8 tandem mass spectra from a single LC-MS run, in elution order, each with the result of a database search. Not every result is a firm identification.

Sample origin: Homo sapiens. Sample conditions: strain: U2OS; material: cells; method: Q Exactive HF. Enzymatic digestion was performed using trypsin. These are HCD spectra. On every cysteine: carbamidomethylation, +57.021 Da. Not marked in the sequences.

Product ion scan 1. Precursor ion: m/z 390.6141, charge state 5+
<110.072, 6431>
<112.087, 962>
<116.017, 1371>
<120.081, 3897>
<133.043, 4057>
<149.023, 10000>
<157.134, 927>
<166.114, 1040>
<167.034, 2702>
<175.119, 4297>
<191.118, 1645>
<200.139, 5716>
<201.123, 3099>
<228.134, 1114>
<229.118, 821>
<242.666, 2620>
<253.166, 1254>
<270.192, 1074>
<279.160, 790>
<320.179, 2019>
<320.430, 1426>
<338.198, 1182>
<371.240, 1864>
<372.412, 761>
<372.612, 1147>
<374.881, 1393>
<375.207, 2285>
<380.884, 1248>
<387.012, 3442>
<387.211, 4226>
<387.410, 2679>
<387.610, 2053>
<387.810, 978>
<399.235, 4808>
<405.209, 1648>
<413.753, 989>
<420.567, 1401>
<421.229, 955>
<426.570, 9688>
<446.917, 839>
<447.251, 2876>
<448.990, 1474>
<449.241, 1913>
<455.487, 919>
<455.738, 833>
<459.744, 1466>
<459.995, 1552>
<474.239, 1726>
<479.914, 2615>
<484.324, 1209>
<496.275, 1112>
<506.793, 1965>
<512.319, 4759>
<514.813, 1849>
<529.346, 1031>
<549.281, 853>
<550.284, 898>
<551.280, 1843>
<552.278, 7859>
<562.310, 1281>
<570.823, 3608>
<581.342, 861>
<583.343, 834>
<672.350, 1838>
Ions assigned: 110.072 -> Imm-H; 112.087 -> Imm-R-NH3; 133.043 -> Imm-C(cam); 166.114 -> y2^2; 175.119 -> y1; 191.118 -> b3-H2O^2; 253.166 -> b2-NH3; 270.192 -> b2; 279.160 -> y4^2; 338.198 -> y7^3; 371.240 -> a3; 380.884 -> y8^3; 387.012 -> p-H2O^5; 387.211 -> p-NH3^5; 387.410 -> p-NH3^5 M+1; 387.610 -> p-NH3^5 M+2; 387.810 -> p-NH3^5 M+3; 399.235 -> b3; 405.209 -> b6^2; 413.753 -> y6^2; 426.570 -> y9^3; 479.914 -> y10^3; 484.324 -> a4; 506.793 -> y7^2; 512.319 -> b4; 562.310 -> y8-NH3^2; 570.823 -> y8^2; 672.350 -> b5
Best match: LRELCHQWLRPERR
Confidence in the match: high, 99%
Other candidates: none found
PTMs: only the fixed ones | Calculated monoisotopic mass: 1948.0326 Da | Source protein: Zinc finger protein 202 (ZNF202, O95125) | Observed mass: 1948.034 Da

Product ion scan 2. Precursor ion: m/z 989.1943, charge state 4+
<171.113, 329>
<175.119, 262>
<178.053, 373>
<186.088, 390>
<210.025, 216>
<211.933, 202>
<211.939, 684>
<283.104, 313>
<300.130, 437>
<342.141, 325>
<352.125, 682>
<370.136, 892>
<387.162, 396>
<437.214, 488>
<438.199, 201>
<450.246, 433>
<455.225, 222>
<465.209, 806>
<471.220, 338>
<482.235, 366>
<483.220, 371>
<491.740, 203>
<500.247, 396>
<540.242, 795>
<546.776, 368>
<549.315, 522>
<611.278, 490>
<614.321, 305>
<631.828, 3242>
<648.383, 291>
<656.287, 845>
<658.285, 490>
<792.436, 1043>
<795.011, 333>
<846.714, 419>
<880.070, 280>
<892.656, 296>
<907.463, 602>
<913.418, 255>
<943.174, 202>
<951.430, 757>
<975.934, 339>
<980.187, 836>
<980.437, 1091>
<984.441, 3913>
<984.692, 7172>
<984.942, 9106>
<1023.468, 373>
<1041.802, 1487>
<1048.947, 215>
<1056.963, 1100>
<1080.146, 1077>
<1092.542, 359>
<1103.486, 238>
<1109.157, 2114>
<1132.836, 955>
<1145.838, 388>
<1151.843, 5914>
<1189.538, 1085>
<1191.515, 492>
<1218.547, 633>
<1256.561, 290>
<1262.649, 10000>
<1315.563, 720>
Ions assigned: 171.113 -> int. LG; 175.119 -> y1; 186.088 -> b2; 283.104 -> b3-NH3; 300.130 -> b3; 370.136 -> b4-NH3; 387.162 -> b4; 482.235 -> b5-H2O; 483.220 -> b5-NH3; 491.740 -> y8^2; 500.247 -> b5; 540.242 -> b6-NH3; 611.278 -> b7-NH3; 846.714 -> y23^3; 913.418 -> y25^3; 951.430 -> y26^3; 984.441 -> p-H2O^4; 984.692 -> p-NH3^4; 984.942 -> p-NH3^4 M+1; 1041.802 -> y29^3; 1080.146 -> y30^3; 1109.157 -> y31^3; 1132.836 -> y32^3; 1151.843 -> y33^3; 1189.538 -> y34^3; 1191.515 -> y22^2; 1218.547 -> y35^3; 1256.561 -> b26^2
Best match: QGNSLGASDGVDNTVRPGDQGSSSQPNSEERGENTSYR via the M+1 peak
Confidence in the match: medium, 75%
Other candidates: QGNSLGASDGVDN(+0.98)TVRPGDQGSSSQPNSEERGENTSYR (very low, 15%)
Source protein: Holliday junction recognition protein (HJURP, Q8NCD3) | Observed mass: 3952.748 Da (M+1 peak)

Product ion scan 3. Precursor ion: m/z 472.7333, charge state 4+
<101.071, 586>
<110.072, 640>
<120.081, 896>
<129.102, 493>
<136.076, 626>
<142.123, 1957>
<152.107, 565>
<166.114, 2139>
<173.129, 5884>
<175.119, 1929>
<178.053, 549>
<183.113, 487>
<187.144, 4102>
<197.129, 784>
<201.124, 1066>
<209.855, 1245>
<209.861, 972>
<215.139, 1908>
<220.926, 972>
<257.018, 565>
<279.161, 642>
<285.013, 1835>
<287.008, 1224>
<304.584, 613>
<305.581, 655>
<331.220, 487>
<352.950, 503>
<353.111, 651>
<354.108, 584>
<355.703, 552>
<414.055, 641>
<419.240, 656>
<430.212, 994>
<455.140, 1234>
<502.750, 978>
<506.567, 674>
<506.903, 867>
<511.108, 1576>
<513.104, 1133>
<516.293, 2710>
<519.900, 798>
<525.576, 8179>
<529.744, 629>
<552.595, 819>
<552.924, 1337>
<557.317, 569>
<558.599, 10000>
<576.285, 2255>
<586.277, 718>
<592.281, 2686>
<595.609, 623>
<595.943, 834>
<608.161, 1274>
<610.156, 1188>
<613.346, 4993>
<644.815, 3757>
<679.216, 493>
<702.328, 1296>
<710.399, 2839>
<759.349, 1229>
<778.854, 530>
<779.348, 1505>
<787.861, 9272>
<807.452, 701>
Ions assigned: 110.072 -> Imm-H; 120.081 -> Imm-F; 166.114 -> y2^2; 173.129 -> int. TV-CO; 175.119 -> y1; 183.113 -> int. TV-H2O; 187.144 -> a2; 197.129 -> b2-H2O; 201.124 -> int. TV; 215.139 -> b2; 279.161 -> y4^2; 331.220 -> y2; 430.212 -> y10^3; 502.750 -> y8^2; 506.567 -> y12^3; 506.903 -> y12^3 M+1; 525.576 -> y13^3; 557.317 -> y4; 558.599 -> y14^3; 576.285 -> y9^2; 592.281 -> y15^3; 644.815 -> y10^2; 702.328 -> y11^2; 759.349 -> y12^2; 778.854 -> y13-H2O^2; 779.348 -> b14^2; 787.861 -> y13^2
Best match: ITVGNDHFCVSTPERR
Confidence in the match: high, 99%
Other candidates: none found
PTMs: only the fixed ones | Calculated monoisotopic mass: 1886.9057 Da | Source protein: Zinc finger protein 318 (ZNF318, Q5VUA4) | Observed mass: 1886.904 Da

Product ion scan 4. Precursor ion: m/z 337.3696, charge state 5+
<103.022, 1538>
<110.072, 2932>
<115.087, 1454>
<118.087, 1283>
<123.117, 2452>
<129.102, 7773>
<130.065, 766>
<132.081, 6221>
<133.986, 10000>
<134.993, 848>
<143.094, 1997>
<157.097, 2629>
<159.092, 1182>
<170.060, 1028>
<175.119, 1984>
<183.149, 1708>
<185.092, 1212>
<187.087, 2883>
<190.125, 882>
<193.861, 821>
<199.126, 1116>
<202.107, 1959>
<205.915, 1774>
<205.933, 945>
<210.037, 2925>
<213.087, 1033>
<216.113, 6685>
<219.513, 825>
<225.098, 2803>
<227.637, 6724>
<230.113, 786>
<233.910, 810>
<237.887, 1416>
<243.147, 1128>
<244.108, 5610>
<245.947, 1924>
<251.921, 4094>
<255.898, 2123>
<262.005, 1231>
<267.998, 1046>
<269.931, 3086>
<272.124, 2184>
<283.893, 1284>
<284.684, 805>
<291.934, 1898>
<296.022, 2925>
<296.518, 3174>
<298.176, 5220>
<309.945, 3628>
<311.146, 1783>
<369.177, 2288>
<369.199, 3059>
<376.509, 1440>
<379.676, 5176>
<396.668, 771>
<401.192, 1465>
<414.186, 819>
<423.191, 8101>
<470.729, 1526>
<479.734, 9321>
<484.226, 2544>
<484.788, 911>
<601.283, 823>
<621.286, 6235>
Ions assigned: 110.072 -> Imm-H; 129.102 -> a2; 157.097 -> b2; 159.092 -> Imm-W; 175.119 -> y1; 272.124 -> b3; 311.146 -> y5^2; 369.177 -> b4; 369.199 -> y3; 379.676 -> y6^2; 401.192 -> y10^3; 414.186 -> y7-H2O^2; 423.191 -> y7^2; 470.729 -> y8-H2O^2; 479.734 -> y8^2; 484.226 -> y4; 601.283 -> y10^2; 621.286 -> y5
Best match: GVDPIGWISHHDGHR
Confidence in the match: high, 99%
Other candidates: none found
PTMs: none | Calculated monoisotopic mass: 1681.8073 Da | Source protein: Zinc finger protein 226 (ZNF226, Q9NYT6) | Observed mass: 1681.812 Da

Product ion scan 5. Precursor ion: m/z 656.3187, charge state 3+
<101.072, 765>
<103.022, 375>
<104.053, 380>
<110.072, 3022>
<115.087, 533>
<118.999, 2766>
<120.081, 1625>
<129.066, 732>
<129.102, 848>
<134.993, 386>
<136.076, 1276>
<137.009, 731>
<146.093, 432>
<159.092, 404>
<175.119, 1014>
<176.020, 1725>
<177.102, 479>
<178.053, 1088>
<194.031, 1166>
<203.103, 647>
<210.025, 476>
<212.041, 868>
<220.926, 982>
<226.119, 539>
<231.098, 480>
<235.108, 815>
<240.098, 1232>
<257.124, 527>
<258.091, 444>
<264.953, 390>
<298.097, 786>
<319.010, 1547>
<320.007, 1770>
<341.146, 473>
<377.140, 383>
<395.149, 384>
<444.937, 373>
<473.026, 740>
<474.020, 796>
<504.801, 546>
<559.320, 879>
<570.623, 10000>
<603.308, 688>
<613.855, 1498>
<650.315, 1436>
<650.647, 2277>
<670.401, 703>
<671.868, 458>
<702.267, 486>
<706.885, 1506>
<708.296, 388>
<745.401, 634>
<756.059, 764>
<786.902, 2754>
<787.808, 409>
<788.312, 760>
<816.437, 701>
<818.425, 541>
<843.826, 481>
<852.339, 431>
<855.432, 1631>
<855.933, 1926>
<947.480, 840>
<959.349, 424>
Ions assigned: 101.072 -> Imm-Q; 110.072 -> Imm-H; 120.081 -> Imm-F; 175.119 -> y1; 258.091 -> b2; 377.140 -> b3-H2O; 395.149 -> b3; 504.801 -> y8^2; 570.623 -> y14^3; 613.855 -> y10^2; 650.315 -> p-H2O^3; 650.647 -> p-NH3^3; 670.401 -> y5; 706.885 -> y12^2; 786.902 -> y13^2; 855.432 -> y14^2; 855.933 -> y14^2 M+1; 959.349 -> b8
Best match: CPHCADAFPQLPELRR
Confidence in the match: fairly high, 90%
Other candidates: none found
PTMs: only the fixed ones | Calculated monoisotopic mass: 1965.9302 Da | Source protein: Zinc finger protein 408 (ZNF408, Q9H9D4) | Observed mass: 1965.934 Da

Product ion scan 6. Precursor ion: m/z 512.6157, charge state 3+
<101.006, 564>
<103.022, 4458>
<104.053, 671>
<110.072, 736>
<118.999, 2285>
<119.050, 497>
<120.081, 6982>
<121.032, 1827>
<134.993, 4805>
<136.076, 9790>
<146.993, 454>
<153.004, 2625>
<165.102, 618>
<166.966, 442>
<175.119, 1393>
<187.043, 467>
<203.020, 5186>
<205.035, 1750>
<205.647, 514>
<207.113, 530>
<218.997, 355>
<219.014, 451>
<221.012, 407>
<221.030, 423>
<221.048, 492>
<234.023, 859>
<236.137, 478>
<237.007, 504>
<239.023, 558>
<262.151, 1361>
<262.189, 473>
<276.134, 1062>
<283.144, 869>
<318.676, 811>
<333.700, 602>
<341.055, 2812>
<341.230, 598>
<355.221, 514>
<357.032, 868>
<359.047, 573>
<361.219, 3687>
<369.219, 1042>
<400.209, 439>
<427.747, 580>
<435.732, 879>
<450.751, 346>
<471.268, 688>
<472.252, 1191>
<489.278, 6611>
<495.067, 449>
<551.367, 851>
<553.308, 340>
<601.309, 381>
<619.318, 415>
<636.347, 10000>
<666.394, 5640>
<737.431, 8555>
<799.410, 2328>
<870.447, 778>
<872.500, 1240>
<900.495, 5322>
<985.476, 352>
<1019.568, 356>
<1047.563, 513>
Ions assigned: 120.081 -> Imm-F; 136.076 -> Imm-Y; 175.119 -> y1; 236.137 -> y4-H2O^2; 262.151 -> y2; 276.134 -> int. FQ; 318.676 -> y5^2; 333.700 -> b6^2; 341.230 -> b3; 361.219 -> y3; 369.219 -> b7^2; 400.209 -> y6^2; 435.732 -> y7^2; 450.751 -> b8^2; 471.268 -> y4-H2O; 472.252 -> y4-NH3; 489.278 -> y4; 551.367 -> b5; 619.318 -> y5-NH3; 636.347 -> y5; 666.394 -> b6; 737.431 -> b7; 799.410 -> y6; 870.447 -> y7; 872.500 -> a8; 900.495 -> b8; 985.476 -> y8; 1019.568 -> a9; 1047.563 -> b9
Best match: LRAPLDAYFQVSR
Confidence in the match: high, 99%
Other candidates: none found
PTMs: none | Calculated monoisotopic mass: 1534.8256 Da | Source protein: E3 ubiquitin-protein ligase RFWD3 (RFWD3, Q6PCD5) | Observed mass: 1534.825 Da

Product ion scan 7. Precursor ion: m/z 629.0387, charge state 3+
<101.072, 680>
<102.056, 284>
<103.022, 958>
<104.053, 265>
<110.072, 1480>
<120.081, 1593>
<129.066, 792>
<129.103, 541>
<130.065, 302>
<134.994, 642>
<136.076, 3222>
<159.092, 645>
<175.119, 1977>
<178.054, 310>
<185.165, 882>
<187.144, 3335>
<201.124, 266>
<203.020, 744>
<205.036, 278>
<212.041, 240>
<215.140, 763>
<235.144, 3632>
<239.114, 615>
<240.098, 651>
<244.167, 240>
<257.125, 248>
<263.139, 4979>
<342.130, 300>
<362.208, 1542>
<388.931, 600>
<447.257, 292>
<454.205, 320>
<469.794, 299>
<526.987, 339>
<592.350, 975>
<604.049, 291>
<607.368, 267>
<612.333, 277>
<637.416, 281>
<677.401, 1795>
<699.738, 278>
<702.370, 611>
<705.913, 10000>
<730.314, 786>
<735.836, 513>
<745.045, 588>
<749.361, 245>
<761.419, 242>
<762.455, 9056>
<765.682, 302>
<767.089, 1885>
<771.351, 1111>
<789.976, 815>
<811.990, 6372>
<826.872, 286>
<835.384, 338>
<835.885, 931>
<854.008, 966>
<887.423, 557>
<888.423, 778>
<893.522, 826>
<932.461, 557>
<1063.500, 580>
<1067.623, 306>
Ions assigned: 136.076 -> Imm-Y; 175.119 -> y1; 187.144 -> int. TI-CO; 201.124 -> int. VT; 215.140 -> int. TI; 235.144 -> a2; 263.139 -> b2; 362.208 -> b3; 592.350 -> y11^2; 677.401 -> y13^2; 705.913 -> y14^2; 762.455 -> y15^2; 811.990 -> y16^2; 893.522 -> y17^2
Best match: VYVIGGIATNVRPGVTIR
Confidence in the match: fairly high, 90%
Other candidates: none found
PTMs: none | Calculated monoisotopic mass: 1884.0945 Da | Source protein: Kelch-like protein 28 (KLHL28, Q9NXS3) | Observed mass: 1884.094 Da

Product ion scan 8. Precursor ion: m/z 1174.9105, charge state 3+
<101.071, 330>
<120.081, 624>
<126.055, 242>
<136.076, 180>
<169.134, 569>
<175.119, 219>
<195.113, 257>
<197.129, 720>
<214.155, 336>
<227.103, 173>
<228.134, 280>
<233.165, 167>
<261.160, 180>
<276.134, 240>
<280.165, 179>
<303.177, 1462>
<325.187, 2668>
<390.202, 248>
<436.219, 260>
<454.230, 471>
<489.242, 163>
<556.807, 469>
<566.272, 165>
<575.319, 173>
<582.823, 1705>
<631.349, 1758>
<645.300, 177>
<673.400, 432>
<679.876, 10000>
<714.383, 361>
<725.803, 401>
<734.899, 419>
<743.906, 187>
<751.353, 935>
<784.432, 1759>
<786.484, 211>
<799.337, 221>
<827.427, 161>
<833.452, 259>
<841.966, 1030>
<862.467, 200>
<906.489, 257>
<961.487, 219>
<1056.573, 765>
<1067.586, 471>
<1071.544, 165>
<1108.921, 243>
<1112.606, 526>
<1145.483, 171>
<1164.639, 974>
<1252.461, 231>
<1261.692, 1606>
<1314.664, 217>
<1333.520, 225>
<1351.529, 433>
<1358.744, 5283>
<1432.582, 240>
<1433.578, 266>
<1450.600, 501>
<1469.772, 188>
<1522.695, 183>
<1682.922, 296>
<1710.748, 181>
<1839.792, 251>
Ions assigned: 101.071 -> Imm-Q; 120.081 -> Imm-F; 169.134 -> int. PV-CO; 175.119 -> y1; 195.113 -> int. PP; 197.129 -> int. PV; 227.103 -> int. EP; 228.134 -> int. VQ; 233.165 -> int. FI-CO; 261.160 -> int. FI; 276.134 -> b2; 303.177 -> y2; 325.187 -> int. PVQ; 390.202 -> int. FIE; 454.230 -> int. EPVQ; 489.242 -> y4; 575.319 -> int. PPPPSV; 582.823 -> y11^2; 631.349 -> y12^2; 645.300 -> b6-H2O; 679.876 -> y13^2; 734.899 -> y14-H2O^2; 743.906 -> y14^2; 784.432 -> y7; 833.452 -> y16-NH3^2; 841.966 -> y16^2; 906.489 -> y17^2; 1067.586 -> y10; 1164.639 -> y11; 1252.461 -> b11; 1261.692 -> y12; 1333.520 -> b12-H2O; 1351.529 -> b12; 1358.744 -> y13; 1432.582 -> b13-H2O; 1433.578 -> b13-NH3; 1450.600 -> b13; 1469.772 -> y14-NH3; 1682.922 -> y16; 1710.748 -> b15; 1839.792 -> b16
Best match: FQNSSVEDDDDVVFIEPVQPPPPSVPVVADQR via the M+1 peak
Confidence in the match: fairly high, 90%
Other candidates: none found
PTMs: none | Calculated monoisotopic mass: 3520.6998 Da | Source protein: Zinc finger MYM-type protein 2 (ZMYM2, Q9UBW7) | Observed mass: 3521.710 Da (M+1 peak)